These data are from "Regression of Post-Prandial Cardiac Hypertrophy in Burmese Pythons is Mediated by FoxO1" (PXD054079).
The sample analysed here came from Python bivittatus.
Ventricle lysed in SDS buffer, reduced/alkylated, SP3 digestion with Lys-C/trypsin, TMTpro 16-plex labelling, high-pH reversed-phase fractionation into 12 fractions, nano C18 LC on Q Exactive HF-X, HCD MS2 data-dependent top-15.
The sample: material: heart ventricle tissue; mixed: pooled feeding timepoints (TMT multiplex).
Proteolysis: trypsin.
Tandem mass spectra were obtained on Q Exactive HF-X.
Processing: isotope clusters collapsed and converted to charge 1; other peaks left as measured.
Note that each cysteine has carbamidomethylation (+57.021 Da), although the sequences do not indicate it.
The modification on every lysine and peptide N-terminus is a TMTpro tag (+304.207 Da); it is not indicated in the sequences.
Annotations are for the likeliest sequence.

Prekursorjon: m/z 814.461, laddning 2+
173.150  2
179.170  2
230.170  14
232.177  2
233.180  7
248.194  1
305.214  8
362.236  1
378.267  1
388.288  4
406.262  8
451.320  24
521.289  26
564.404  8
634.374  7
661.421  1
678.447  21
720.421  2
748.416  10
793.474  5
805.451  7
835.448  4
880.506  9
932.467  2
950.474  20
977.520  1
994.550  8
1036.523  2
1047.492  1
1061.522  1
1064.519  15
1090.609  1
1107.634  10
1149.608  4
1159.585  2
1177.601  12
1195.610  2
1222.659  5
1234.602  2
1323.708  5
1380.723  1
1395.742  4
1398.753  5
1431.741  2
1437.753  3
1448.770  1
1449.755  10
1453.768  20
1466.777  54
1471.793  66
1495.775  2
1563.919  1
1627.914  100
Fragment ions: 305.214: whole tag | 378.267: a1 | 406.262: b1 | 451.320: y1 | 521.289: b2 | 564.404: y2 | 634.374: b3 | 661.421: y3-NH3 | 678.447: y3 | 720.421: a4 | 748.416: b4 | 793.474: y4 | 805.451: parent-H2O^2 | 835.448: b5 | 880.506: y5 | 932.467: b6-H2O | 950.474: b6 | 977.520: y6-NH3 | 994.550: y6 | 1036.523: a7 | 1047.492: b7-NH3 | 1064.519: b7 | 1090.609: y7-NH3 | 1107.634: y7 | 1149.608: a8 | 1159.585: b8-H2O | 1177.601: b8 | 1222.659: y8 | 1627.914: parent
Putative peptide: TDLNSDNLK [99%]
Modifications: only the fixed ones | Molecular formula: C57[13C]14H120N14[15N]4O24 | Bond coverage: 8 of 8 | Protein: creatine kinase (CKB, A0A9F5N2P9) | Position in protein: 108-116 | Species: Python bivittatus | Order taken from the database: none